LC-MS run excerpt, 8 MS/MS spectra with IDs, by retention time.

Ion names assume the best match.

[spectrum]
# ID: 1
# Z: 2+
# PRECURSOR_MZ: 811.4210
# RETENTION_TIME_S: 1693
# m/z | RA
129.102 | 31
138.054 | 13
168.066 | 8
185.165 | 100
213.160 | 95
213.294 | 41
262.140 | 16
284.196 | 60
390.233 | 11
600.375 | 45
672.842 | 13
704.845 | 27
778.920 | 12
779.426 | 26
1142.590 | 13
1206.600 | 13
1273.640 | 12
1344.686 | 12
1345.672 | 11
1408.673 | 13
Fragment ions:
- y2 +DK, 262.140
- y3 +K, 390.233
- y5 +PI, 600.375
- y10, 1206.600
- y12 +AM, 1408.673
- y12++, 704.845
- b2 +VL, 213.160
- b3 +A, 284.196
- y1-H2O, 129.102
- y11-CH4SO, 1273.640
- y12-CH4SO, 1344.686
- y12-CH4SO++, 672.842
- a2, 185.165
- p-CH4SO++, 778.920
- p-CH4SO++ isotope, 779.426
Possible identities:
  VLAMDESM(ox)KPIKDK at M+1 | 90%
Mods: oxidation on M8
Calculated monoisotopic mass: 1619.8263 Da
Cleavages seen: 6 of 13
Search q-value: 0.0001

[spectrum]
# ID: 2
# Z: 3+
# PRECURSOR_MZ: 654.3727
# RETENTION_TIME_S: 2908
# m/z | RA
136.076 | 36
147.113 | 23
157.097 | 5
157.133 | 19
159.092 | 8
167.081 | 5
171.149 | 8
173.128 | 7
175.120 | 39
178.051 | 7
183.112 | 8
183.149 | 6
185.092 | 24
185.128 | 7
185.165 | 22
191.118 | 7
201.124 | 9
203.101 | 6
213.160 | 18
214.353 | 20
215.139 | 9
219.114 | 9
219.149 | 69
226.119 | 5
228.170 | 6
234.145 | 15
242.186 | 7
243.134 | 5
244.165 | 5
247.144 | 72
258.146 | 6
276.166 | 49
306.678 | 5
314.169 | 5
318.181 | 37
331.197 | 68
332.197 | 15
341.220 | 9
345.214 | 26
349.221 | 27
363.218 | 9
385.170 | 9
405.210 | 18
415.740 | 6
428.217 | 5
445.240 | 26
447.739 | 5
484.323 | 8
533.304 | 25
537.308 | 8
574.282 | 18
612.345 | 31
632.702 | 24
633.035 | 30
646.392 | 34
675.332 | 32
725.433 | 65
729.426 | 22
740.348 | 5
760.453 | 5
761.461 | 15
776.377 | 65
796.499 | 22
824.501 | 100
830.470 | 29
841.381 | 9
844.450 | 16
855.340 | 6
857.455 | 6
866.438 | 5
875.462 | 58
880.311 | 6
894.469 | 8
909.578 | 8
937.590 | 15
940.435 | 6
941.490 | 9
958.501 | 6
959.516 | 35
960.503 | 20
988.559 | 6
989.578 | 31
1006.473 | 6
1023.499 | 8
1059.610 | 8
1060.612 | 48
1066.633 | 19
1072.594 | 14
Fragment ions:
- y1 +R, 175.120
- y2 +T, 276.166
- y3 +E, 405.210
- y4 +K, 533.304
- y5 +L, 646.392
- y7 +TM(ox), 894.469
- y7++, 447.739
- y8 +E, 1023.499
- b2 +VL, 213.160
- b5 +RNE, 612.345
- b5++, 306.678
- b6 +L, 725.433
- b6++, 363.218
- b7 +V, 824.501
- b8 +I, 937.590
- b9 +E, 1066.633
- y4-H2O++, 258.146
- y6-CH4SO, 729.426
- y7-CH4SO, 830.470
- y7-CH4SO++, 415.740
- y8-CH4SO, 959.516
- y8-NH3, 1006.473
- y9-CH4SO, 1072.594
- a2, 185.165
- a7, 796.499
- p-CH4SO+++, 632.702
- p-CH4SO+++ isotope, 633.035
Possible identities:
  VLRNELVIETM(ox)LKETR at M+1 | 99%
Mods: oxidation on M11
Calculated monoisotopic mass: 1959.0823 Da
Cleavages seen: 11 of 15
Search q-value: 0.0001

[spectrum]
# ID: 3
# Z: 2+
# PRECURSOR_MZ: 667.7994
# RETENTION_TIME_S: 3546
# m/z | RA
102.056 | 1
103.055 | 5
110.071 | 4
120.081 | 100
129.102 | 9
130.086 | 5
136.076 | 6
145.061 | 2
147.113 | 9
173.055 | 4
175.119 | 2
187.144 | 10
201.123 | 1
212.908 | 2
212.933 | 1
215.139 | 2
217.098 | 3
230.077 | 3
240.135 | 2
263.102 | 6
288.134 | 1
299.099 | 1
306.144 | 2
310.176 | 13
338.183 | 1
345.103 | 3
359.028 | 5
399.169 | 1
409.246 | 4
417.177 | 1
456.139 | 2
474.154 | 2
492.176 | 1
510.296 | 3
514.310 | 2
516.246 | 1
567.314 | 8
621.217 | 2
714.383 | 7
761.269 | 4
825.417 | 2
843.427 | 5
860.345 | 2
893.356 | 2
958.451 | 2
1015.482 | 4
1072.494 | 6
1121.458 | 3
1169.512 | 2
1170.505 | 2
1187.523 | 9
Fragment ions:
- y1 +K, 147.113
- y2 +Y, 310.176
- y3 +V, 409.246
- y4 +T, 510.296
- y5 +G, 567.314
- y6 +F, 714.383
- y7 +E, 843.427
- y8 +D, 958.451
- y9 +G, 1015.482
- y10 +G, 1072.494
- y11 +N(deam), 1187.523
- b2 +FN(deam), 263.102
- b5 +GGD, 492.176
- b6 +E, 621.217
- y1-H2O, 129.102
- y1-NH3, 130.086
- y7-H2O, 825.417
- y11-H2O, 1169.512
- y11-NH3, 1170.505
- int N(deam)G-CO, 145.061
- int N(deam)G, 173.055
- int TV, 201.123
- int N(deam)GG, 230.077
- int FGT-H2O, 288.134
- int FGT, 306.144
- int N(deam)GGD, 345.103
- imm. E, 102.056
- imm. F, 120.081
- imm. Y, 136.076
Possible identities:
  FN(deam)GGDEFGTVYK | 99%
Mods: deamidation on N2
Calculated monoisotopic mass: 1333.5826 Da
Cleavages seen: 11 of 11
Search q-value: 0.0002

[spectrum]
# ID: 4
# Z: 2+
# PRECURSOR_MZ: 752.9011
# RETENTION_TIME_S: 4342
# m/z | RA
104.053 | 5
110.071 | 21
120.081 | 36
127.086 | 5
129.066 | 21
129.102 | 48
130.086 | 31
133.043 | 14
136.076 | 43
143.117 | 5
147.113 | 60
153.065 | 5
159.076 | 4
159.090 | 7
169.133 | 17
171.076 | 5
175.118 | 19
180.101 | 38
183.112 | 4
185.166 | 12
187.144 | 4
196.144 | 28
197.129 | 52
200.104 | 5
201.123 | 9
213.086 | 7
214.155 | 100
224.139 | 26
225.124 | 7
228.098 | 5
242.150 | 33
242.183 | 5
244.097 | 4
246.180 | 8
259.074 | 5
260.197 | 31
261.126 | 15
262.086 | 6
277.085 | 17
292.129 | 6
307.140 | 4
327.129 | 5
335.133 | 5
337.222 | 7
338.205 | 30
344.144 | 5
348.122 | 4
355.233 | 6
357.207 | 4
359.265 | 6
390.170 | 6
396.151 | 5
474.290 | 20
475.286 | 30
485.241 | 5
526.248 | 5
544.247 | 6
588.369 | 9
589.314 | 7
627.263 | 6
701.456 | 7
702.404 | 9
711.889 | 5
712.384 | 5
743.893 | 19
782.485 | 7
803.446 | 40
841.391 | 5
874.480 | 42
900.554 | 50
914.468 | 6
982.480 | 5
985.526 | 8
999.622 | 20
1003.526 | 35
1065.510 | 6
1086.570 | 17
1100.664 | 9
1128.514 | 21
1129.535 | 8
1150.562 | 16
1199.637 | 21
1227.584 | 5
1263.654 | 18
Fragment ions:
- y1 +K, 147.113
- y2 +I, 260.197
- y3 +V, 359.265
- y4 +D, 474.290
- y5 +N(deam), 589.314
- y6 +L, 702.404
- y7 +T, 803.446
- y8 +A, 874.480
- y9 +E, 1003.526
- y10 +M(ox), 1150.562
- y11 +L, 1263.654
- b2 +QI, 242.150
- b3 +L, 355.233
- y1-H2O, 129.102
- y1-NH3, 130.086
- y2-H2O, 242.183
- y9-H2O, 985.526
- y10-CH4SO, 1086.570
- b2-H2O, 224.139
- b2-NH3, 225.124
- b3-H2O, 337.222
- b3-NH3, 338.205
- b4-NH3, 485.241
- b10-H2O, 1128.514
- b11-H2O, 1227.584
- a2, 214.155
- p-H2O++, 743.893
- int M(ox)E-H2O, 259.074
- int LM(ox), 261.126
- int M(ox)E, 277.085
- int LN(deam)D, 344.144
- int M(ox)EA, 348.122
- int LM(ox)E, 390.170
- imm. M, 104.053
Possible identities:
  QILM(ox)EATLN(deam)DVIK | 99%
Mods: oxidation on M4 and deamidation on N9
Calculated monoisotopic mass: 1503.7854 Da
Cleavages seen: 11 of 12
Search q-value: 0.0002

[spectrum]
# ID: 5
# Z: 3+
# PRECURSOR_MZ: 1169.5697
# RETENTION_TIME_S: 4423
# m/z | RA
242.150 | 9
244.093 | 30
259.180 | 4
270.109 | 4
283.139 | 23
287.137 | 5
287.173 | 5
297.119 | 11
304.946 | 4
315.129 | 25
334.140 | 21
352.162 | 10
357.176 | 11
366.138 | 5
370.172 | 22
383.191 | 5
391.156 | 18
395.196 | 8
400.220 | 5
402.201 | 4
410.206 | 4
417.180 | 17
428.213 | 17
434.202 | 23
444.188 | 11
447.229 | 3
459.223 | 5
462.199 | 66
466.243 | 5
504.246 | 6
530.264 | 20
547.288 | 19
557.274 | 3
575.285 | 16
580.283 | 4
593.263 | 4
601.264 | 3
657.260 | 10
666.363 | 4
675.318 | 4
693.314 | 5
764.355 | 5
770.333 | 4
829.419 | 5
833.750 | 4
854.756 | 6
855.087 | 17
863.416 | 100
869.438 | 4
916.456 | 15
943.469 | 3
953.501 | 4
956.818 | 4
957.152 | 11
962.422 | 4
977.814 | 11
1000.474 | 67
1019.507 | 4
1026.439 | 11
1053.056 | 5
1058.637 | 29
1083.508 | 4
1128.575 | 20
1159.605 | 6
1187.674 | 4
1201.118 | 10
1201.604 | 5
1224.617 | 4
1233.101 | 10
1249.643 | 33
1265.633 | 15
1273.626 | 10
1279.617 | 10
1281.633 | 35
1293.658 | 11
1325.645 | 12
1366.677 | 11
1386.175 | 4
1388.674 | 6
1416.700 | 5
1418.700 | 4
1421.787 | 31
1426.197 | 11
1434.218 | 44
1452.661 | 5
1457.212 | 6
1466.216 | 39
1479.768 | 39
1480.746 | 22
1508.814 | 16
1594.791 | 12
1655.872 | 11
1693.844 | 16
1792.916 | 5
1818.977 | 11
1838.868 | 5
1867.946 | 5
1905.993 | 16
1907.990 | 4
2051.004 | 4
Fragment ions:
- y4, 466.243
- y5 +N, 580.283
- y7 +PW, 863.416
- y8 +H, 1000.474
- y9 +K, 1128.575
- y10 +H, 1265.633
- y11 +T, 1366.677
- y12 +L, 1479.768
- y13 +D, 1594.791
- y14 +V, 1693.844
- y15 +V, 1792.916
- y16 +I, 1905.993
- y16++, 953.501
- y21++, 1233.101
- y22++ +P, 1281.633
- y26++, 1466.216
- b3 +FAD, 334.140
- b4 +G, 391.156
- b5 +A, 462.199
- b6 +I, 575.285
- y11-NH3++, 675.318
- y26-CH4SO++, 1434.218
- y26-H2O++, 1457.212
- b5-H2O, 444.188
- b6-H2O, 557.274
- a5, 434.202
- a6, 547.288
- int GAI, 242.150
- int ADG, 244.093
- int PGQ, 283.139
- int ADGA, 315.129
- int DGAI, 357.176
- int PGQS, 370.172
- int PPEA, 395.196
- int QSPP, 410.206
- int PPEAM(ox)D, 657.260
Possible identities:
  FADGAIPGQSPPEAM(ox)DIVVDLTHKHPWNAGYR at M+1 | 95%
Mods: oxidation on M15
Calculated monoisotopic mass: 3504.6885 Da
Cleavages seen: 18 of 31
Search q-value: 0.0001

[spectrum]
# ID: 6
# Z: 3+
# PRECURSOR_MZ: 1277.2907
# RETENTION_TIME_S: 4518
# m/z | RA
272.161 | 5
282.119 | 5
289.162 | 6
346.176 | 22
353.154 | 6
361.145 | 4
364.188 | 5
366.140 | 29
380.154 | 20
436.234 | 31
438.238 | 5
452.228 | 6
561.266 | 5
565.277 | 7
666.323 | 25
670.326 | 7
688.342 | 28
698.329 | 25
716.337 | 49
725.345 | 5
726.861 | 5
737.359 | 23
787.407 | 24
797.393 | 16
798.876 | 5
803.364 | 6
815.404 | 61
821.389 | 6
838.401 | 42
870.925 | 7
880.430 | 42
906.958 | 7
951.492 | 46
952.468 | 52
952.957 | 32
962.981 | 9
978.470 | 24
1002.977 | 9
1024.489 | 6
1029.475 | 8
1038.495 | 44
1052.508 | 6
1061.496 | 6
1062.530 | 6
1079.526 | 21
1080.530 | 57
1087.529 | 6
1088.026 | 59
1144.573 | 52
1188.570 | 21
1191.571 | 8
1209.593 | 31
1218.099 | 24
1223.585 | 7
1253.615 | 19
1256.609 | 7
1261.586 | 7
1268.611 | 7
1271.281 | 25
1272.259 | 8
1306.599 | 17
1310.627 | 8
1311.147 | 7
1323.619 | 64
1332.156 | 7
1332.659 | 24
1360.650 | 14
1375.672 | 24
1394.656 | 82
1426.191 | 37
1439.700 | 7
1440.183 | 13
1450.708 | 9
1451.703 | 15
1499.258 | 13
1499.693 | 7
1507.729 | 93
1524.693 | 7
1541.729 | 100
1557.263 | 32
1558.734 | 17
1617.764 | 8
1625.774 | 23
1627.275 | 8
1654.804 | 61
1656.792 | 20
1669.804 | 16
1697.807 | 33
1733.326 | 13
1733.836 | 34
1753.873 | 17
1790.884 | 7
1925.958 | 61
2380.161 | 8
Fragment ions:
- y3 +GGR, 289.162
- y4 +F, 436.234
- y5 +E, 565.277
- y6 +T, 666.323
- y7 +A, 737.359
- y8 +T, 838.401
- y9 +L, 951.492
- y10 +E, 1080.530
- y11 +E, 1209.593
- y12 +N, 1323.619
- y13 +A, 1394.656
- y14 +F, 1541.729
- y15 +I, 1654.804
- y16 +V, 1753.873
- y18 +TA, 1925.958
- y26++, 1332.156
- y27++ +S, 1375.672
- y28++ +T, 1426.191
- y29++ +Y, 1507.729
- y30++ +V, 1557.263
- y31++ +H, 1625.774
- y33++ +GS, 1697.807
- y34++ +A, 1733.326
- b3 +YSI, 364.188
- b7, 716.337
- b8 +V, 815.404
- b9 +Y, 978.470
- b10 +T, 1079.526
- b12 +SG, 1223.585
- b14 +AR, 1450.708
- b20++, 1002.977
- b21++ +A, 1038.495
- b22++ +V, 1088.026
- b23++ +I, 1144.573
- b24++ +F, 1218.099
- b25++ +A, 1253.615
- b26++ +N, 1310.627
- b28++ +EE, 1439.700
- y8-NH3, 821.389
- y10-H2O, 1062.530
- y11-H2O, 1191.571
- y12-NH3, 1306.599
- y14-NH3, 1524.693
- b3-H2O, 346.176
- b6-H2O, 561.266
- b7-H2O, 698.329
- b8-H2O, 797.393
- b10-H2O, 1061.496
- b16-NH3, 1617.764
- b21-H2O++, 1029.475
- a7, 688.342
- a8, 787.407
- p-NH3+++, 1271.281
- int SIA, 272.161
- int GSH, 282.119
- y26++ isotope, 1332.659
- b14 isotope, 1451.703
- y34++ isotope, 1733.836
Possible identities:
  YSIAGSHVYTSGARPSGPDTAVIFANEELTATEFGGR at M+1 | 99%
Mods: none
Calculated monoisotopic mass: 3827.8391 Da
Cleavages seen: 26 of 36
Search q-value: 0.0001

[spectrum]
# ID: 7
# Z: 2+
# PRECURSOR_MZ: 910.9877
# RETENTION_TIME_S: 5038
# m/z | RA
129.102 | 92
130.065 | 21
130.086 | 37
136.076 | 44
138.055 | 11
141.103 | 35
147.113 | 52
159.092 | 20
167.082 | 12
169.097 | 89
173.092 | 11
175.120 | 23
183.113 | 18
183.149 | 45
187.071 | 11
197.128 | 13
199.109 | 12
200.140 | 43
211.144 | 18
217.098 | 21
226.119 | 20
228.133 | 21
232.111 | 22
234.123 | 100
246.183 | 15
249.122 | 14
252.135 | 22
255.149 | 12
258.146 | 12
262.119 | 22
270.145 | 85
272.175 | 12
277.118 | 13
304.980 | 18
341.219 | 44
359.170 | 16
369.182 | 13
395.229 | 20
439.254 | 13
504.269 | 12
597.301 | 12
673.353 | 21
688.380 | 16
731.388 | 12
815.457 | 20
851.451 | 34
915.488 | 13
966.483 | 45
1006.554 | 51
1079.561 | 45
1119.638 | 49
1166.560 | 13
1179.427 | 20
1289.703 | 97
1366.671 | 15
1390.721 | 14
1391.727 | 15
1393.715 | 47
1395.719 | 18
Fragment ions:
- y1 +K, 147.113
- y4 +EVE, 504.269
- y6 +AI, 688.380
- y7 +Y, 851.451
- y8 +D, 966.483
- y9 +L, 1079.561
- y11 +PI, 1289.703
- y12 +T, 1390.721
- y13++ +A, 731.388
- b2 +NF, 262.119
- b3 +P, 359.170
- y1-H2O, 129.102
- y1-NH3, 130.086
- y2-H2O, 258.146
- a2, 234.123
- int PAT-H2O, 252.135
- int PAT, 270.145
- int PILD, 439.254
- int PILDYA, 673.353
- imm. Y, 136.076
- y12 isotope, 1391.727
Possible identities:
  NFPATPILDYAIEVEK at M+1 | 90%
Mods: none
Calculated monoisotopic mass: 1818.9404 Da
Cleavages seen: 10 of 15
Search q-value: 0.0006

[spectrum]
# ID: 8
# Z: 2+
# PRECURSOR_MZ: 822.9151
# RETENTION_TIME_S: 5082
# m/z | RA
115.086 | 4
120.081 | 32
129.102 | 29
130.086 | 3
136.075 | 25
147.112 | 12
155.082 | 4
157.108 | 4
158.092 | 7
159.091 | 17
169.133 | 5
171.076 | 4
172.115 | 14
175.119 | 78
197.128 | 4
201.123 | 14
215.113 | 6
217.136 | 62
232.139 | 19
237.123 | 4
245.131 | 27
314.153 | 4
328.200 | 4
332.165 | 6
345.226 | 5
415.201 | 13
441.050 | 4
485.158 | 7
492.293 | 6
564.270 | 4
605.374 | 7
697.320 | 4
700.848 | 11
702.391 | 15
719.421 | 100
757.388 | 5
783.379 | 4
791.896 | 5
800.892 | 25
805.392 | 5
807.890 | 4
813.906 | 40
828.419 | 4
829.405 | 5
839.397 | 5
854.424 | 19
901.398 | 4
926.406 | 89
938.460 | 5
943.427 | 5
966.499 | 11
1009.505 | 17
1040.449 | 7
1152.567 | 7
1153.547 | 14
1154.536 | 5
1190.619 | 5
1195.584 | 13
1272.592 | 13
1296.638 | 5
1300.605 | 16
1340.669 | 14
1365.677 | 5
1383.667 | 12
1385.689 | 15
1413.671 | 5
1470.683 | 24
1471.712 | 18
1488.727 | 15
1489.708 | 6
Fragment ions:
- y1 +R, 175.119
- y2 +G, 232.139
- y3 +I, 345.226
- y4 +F, 492.293
- y5 +L, 605.374
- y6 +N, 719.421
- y12++, 700.848
- y13++ +L, 757.388
- b2 +ML, 245.131
- b3 +S, 332.165
- b8, 926.406
- b9 +N, 1040.449
- b10 +L, 1153.547
- b11 +F, 1300.605
- b12 +I, 1413.671
- b13 +G, 1470.683
- y1-H2O, 157.108
- y1-NH3, 158.092
- y2-NH3, 215.113
- y3-NH3, 328.200
- y6-NH3, 702.391
- y7-NH3, 839.397
- y8-NH3, 938.460
- y9-NH3, 1009.505
- y10-NH3, 1195.584
- y11-NH3, 1296.638
- y12-NH3, 1383.667
- b3-H2O, 314.153
- b4-H2O, 415.201
- a2, 217.136
- a12, 1385.689
- p-H2O++, 813.906
- int LS, 201.123
- imm. F, 120.081
- imm. W, 159.091
Possible identities:
  MLSTWAVDNLFIGR and a sodium ion in place of a proton (+21.982 Da), position not fixed by the fragments | 90%

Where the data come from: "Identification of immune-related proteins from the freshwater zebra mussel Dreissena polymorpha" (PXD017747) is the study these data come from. The sample is from Dreissena polymorpha. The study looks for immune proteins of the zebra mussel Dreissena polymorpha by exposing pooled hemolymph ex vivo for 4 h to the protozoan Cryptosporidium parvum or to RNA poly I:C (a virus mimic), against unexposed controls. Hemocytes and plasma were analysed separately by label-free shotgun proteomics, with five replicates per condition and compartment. The protease used was trypsin. Data were collected on Q Exactive HF.